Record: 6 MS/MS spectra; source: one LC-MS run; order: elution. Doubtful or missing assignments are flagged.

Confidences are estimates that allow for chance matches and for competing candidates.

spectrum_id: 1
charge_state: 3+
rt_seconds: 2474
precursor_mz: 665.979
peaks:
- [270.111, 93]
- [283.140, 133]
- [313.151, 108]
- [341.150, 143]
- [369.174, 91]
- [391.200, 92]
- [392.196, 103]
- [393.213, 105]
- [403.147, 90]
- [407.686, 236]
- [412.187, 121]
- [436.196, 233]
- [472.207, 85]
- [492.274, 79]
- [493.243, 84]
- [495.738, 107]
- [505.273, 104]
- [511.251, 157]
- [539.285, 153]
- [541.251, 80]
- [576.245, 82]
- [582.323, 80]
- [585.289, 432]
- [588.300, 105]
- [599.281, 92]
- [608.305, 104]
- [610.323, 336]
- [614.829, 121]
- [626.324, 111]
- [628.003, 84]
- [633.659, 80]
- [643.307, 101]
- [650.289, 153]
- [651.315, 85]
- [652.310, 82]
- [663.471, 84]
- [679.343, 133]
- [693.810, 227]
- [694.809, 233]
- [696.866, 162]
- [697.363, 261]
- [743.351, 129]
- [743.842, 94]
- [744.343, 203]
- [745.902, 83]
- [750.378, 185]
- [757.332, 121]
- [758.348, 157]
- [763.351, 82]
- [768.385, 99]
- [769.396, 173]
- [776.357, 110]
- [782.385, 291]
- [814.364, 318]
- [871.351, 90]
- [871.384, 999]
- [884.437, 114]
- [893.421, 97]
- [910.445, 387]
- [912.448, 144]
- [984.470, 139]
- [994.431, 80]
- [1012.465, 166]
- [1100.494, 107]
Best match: AAT[Dehydrated]GEVVSAEDLGGGDLHC[Carbamidomethyl]R
Estimated confidence: 0.50
Also possible: AATGE[Dehydrated]VVSAEDLGGGDLHC[Carbamidomethyl]R [0.35]
The doubt is over which residue is modified.
What each peak is (top candidate):
270.111	internal-T[Dehydrated]GE
283.140	b4
403.147	internal-SAED
407.686	y7++
412.187	b5
436.196	y8++
472.207	y3
493.243	b6-H2O
511.251	b6
541.251	y10-H2O++
582.323	a7
585.289	y4
610.323	b7
650.289	y12++
679.343	b8-H2O
693.810	y13++
697.363	b8
743.351	y14++
750.378	b9-H2O
757.332	y6
768.385	b9
814.364	y7
871.384	y8
984.470	y9
994.431	b11-H2O
1012.465	b11

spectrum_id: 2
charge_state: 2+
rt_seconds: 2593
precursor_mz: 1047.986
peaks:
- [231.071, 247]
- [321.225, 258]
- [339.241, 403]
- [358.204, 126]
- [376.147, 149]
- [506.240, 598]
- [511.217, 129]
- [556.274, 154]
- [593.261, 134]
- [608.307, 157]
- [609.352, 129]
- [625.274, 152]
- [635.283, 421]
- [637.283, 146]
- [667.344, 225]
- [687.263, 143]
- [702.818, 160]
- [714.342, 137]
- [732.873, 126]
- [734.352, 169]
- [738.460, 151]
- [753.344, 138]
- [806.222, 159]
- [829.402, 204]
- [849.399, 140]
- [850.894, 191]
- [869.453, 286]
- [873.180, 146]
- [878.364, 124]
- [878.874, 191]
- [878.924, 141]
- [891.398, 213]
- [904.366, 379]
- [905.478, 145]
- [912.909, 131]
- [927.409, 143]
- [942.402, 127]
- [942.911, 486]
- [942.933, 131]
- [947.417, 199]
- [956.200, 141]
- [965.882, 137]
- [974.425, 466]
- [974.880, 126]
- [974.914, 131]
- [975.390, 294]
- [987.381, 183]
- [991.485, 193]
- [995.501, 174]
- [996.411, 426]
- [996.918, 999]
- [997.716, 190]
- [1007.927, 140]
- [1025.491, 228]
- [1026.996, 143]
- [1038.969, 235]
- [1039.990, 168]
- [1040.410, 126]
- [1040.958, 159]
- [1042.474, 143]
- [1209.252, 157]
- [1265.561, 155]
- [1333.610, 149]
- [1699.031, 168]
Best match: LPKPDYDQM[Oxidation]NAAVEQAC[Carbamidomethyl]K via the M+1 peak
Estimated confidence: 0.60
Also possible: none found
What each peak is:
321.225	b3-H2O
339.241	b3
506.240	y4
635.283	y5
734.352	y6
829.402	b7
878.364	y15++
942.402	y16++
942.911	y16++ M+1
974.425	b17++
1038.969	precursor-NH3++
1265.561	y11

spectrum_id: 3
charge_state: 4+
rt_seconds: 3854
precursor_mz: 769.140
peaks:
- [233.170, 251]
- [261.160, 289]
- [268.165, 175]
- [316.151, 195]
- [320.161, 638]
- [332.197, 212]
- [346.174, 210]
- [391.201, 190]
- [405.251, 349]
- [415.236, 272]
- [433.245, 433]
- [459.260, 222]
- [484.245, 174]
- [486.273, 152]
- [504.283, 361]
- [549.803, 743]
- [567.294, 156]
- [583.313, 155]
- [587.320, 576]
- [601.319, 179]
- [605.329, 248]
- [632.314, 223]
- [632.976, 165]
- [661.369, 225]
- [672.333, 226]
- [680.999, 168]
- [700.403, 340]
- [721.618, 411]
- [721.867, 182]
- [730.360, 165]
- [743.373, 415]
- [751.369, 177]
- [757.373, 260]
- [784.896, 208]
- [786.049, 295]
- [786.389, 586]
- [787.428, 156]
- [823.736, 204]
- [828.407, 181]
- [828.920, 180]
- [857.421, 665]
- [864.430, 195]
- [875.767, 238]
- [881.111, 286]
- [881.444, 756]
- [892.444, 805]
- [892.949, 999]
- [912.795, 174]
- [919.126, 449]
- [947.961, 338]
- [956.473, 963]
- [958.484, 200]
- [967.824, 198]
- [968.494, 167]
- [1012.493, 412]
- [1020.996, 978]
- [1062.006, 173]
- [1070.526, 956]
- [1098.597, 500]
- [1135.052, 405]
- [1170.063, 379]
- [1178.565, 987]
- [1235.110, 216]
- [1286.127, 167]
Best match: none found

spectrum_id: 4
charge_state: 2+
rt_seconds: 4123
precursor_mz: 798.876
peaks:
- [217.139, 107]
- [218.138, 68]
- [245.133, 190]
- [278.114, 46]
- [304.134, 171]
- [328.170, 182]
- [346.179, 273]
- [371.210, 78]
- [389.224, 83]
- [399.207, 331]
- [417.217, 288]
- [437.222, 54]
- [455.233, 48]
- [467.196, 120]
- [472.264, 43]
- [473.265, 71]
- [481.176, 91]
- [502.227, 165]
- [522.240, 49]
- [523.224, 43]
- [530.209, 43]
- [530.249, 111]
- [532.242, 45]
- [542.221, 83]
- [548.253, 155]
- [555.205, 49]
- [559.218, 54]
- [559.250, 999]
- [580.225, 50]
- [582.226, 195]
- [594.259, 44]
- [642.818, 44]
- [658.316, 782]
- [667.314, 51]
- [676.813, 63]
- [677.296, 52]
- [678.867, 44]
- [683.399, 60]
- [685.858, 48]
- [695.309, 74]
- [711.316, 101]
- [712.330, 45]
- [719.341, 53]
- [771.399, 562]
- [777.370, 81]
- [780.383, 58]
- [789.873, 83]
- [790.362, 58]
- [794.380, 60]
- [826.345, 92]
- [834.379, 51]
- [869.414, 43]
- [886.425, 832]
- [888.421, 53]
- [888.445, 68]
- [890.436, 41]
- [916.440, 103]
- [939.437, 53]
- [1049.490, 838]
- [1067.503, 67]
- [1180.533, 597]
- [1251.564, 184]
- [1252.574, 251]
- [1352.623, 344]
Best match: MITAMYDLVGET[Dehydrated]DR
Estimated confidence: 0.45
Also possible: MITAMYDLVGETD[Dehydrated]R [0.25]; MITAMYDLVGE[Dehydrated]TDR [0.20]
The doubt is over which residue is modified.
What each peak is (top candidate):
217.139	a2
245.133	b2
304.134	internal-TAM
328.170	b3-H2O
346.179	b3
389.224	a4
399.207	b4-H2O
417.217	b4
467.196	internal-TAMY
481.176	internal-AMYD
502.227	y4
523.224	internal-MYDL
530.249	b5-H2O
542.221	y5-NH3
548.253	b5
559.250	y5
658.316	y6
676.813	y12++
711.316	b6
771.399	y7
789.873	precursor-H2O++
790.362	precursor-NH3++
826.345	b7
869.414	y8-NH3
886.425	y8
939.437	b8
1049.490	y9
1180.533	y10
1251.564	y11
1252.574	y11 M+1
1352.623	y12

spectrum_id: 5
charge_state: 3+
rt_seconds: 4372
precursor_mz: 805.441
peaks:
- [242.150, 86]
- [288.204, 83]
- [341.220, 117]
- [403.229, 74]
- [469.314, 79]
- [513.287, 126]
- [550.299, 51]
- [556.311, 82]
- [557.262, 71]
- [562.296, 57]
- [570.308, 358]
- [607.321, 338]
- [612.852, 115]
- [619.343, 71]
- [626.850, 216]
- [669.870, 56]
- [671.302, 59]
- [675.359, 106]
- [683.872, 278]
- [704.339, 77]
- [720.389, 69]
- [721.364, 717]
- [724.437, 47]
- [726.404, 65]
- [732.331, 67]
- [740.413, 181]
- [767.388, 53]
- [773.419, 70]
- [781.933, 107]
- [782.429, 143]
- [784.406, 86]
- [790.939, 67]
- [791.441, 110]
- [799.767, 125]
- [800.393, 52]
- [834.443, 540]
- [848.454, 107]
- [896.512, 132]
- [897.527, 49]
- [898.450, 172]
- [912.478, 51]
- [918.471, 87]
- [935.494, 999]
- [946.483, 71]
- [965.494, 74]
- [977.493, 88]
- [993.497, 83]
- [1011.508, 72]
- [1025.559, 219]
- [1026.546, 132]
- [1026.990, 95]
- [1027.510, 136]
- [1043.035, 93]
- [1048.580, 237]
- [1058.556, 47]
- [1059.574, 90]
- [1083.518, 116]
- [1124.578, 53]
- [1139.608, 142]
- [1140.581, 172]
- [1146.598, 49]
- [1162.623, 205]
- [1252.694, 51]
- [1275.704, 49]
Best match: no reliable match

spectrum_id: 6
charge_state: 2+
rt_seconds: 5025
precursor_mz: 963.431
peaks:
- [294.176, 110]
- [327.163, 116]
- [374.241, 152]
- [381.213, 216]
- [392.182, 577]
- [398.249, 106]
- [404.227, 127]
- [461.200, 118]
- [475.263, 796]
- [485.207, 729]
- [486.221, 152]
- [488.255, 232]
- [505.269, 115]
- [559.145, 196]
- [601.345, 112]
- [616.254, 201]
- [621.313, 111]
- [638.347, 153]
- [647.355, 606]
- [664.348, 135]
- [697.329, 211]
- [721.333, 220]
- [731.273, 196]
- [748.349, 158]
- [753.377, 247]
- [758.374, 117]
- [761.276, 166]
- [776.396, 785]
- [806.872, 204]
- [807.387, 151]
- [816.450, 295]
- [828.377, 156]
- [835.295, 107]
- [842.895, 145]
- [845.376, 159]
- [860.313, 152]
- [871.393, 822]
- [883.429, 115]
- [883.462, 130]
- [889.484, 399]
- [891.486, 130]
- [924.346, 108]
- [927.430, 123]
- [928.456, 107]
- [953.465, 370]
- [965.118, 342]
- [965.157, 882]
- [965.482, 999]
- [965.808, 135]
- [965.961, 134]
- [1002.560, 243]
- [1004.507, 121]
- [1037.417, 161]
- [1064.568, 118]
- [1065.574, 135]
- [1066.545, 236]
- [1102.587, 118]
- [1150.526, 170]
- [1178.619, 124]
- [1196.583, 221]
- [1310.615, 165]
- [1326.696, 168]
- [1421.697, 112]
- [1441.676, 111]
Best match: C[Pyro-carbamidomethyl]VELMDEIAEDKESFK
Estimated confidence: 0.70
Also possible: none found
What each peak is:
294.176	y2
381.213	y3
485.207	b4
616.254	b5
621.313	y5-NH3
638.347	y5
721.333	y12++
731.273	b6
753.377	y6
860.313	b7
883.429	y15-NH3++
953.465	y8
1066.545	y9
1310.615	y11
1441.676	y12

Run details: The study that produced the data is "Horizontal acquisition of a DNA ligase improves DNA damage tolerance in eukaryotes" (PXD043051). The sample comes from Adineta vaga. The sample: material: whole animal soluble protein extract. Peptides were produced with trypsin as the protease. The mass spectrometer was timsTOF Pro.